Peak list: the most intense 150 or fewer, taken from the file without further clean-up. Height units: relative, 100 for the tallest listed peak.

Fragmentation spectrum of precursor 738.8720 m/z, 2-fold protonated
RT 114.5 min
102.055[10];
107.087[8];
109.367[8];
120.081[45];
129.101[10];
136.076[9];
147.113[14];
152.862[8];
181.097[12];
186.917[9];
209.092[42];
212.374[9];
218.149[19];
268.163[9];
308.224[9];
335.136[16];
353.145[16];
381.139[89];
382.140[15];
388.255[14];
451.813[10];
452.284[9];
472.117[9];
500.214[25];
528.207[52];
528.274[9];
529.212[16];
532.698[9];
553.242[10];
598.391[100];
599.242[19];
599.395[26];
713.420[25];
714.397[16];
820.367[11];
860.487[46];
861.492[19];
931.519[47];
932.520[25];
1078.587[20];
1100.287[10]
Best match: EPGDFAFDPLGLAK
Confidence in the match: 99%
Mods: none; Elemental formula: C69H101N15O21; Mass error: -0.1 ppm; Matched intensity: 76%; Bond coverage: 8 of 13; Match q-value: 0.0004; Neutral mass: 1475.729 Da
Interpreted peaks:
598.391: y6
381.139: b4-H2O
528.207: b5-H2O
931.519: y9
860.487: y8
120.081: imm F
209.092: b2-H2O
599.395: y6 M+1
713.420: y7
932.520: y9 M+1
1078.587: y10
861.492: y8 M+1
218.149: y2
599.242: b6-H2O
529.212: b5-H2O M+1
382.140: b4-H2O M+1
388.255: y4
147.113: y1
129.101: y1-H2O
102.055: a1
268.163: internal PLG
452.284: internal PLGLA

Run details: Recorded for this sample: organism: bacterioplankton community (unclassified bacteria); material: seawater, 0.2-3 µm filter fraction (free-living bacteria); setting: coastal North Sea, 1 m depth, spring phytoplankton bloom; time: sampling day 7; time of day: 9 pm (late); fraction: gel slice 19. Digest: trypsin. These are HCD spectra acquired on Q Exactive.